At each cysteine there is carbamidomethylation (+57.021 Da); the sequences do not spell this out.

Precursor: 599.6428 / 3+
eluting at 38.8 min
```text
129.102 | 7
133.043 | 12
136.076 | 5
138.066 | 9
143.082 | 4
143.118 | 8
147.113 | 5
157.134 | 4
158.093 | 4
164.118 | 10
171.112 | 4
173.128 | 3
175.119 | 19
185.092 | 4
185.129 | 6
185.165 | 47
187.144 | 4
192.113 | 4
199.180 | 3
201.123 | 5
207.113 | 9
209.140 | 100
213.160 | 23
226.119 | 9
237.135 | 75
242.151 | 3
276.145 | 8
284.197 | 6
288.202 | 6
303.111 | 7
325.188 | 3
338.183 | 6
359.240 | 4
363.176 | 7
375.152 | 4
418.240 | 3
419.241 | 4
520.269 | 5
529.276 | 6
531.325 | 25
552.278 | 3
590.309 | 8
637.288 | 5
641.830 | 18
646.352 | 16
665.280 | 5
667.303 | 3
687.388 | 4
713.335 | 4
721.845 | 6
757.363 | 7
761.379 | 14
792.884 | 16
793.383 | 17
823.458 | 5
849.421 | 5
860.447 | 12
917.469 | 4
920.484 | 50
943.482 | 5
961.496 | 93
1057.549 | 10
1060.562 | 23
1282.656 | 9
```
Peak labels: y1 at 175.12, y3 at 359.24, y8 at 920.48, y9 at 1057.55, y9^2 at 529.28, y11 at 1282.66, y11^2 at 641.83, y12^2 at 721.85, y13^2 at 757.36, y14^2 at 792.88, y15^2 at 849.42, b2 at 213.16, b3 at 284.20, y1-NH3 at 158.09, y9-H2O^2 at 520.27, y12-NH3^2 at 713.34, a2 at 185.17, internal-AAC at 303.11, internal-PQH at 363.18, immonium C(cam) at 133.04, immonium Y at 136.08, y14^2 isotope at 793.38
Ranking:
#1 VLAACPQHPYATELAR, probability 0.99
Monoisotopic mass: 1795.9039 Da; Error: +1.5 ppm; Share of listed intensity explained: 35%; Cleavages seen: 9 of 15; Protein: Membrane protein (MXAN_0775, Q1DE82); Residues: 89-104; Species: Myxococcus xanthus; Observed mass: 1795.907 Da; Residues whose order the peaks leave open: P6-Q7, P9-E13, L14-A15

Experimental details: The sample was obtained from Myxococcus xanthus DK 1622. Cells lysed in 2% SLS at 95 °C, reduced (TCEP), alkylated (iodoacetamide), acetone precipitated, trypsin digested, C18 desalted; nanoLC C18 120 min gradient on Q Exactive Plus, data-dependent MS/MS, label-free quantification (iBAQ). Experimental condition: strain: DK1622 derivative. The enzyme used for digestion was trypsin.